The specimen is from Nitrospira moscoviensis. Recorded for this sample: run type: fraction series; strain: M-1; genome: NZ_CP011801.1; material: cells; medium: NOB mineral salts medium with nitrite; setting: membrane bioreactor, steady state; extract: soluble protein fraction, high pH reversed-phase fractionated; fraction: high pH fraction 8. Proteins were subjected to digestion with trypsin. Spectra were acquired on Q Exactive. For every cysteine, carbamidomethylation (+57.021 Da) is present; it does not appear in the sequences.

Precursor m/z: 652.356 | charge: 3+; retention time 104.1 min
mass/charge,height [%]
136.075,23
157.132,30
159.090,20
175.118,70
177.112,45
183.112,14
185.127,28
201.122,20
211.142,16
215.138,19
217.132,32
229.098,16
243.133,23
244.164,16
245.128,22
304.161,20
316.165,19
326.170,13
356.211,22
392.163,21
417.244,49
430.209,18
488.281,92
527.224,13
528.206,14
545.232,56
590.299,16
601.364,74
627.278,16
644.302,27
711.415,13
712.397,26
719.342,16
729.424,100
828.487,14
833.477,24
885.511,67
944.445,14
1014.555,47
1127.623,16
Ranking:
- LAPFANDVLEGVQLALER [firm, 99%]
PTMs: none
Matched intensity: 74%
Bonds covered: 11 of 17
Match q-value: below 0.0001
From protein: Putative Extracellular ligand-binding receptor (NITMOv2_3703, A0A0K2GGK7)
Location: 292-309
Taxon: Nitrospira moscoviensis
Order not fixed by the main ion series: L1-A2, P3-V8
Fragment assignments: a2 = 157.132, y1 = 175.118, b2 = 185.127, int(LE-CO) = 215.138, int(PF-CO) = 217.132, int(LE) = 243.133, int(PF) = 245.128, y2 = 304.161, int(APF) = 316.165, y6-H2O++ = 356.211, y3 = 417.244, int(PFAN) = 430.209, y4 = 488.281, int(PFAND) = 545.232, y5 = 601.364, int(PFANDV) = 644.302, y6-H2O = 711.415, y6-NH3 = 712.397, y6 = 729.424, y7 = 828.487, y8 = 885.511, y9 = 1014.555, y10 = 1127.623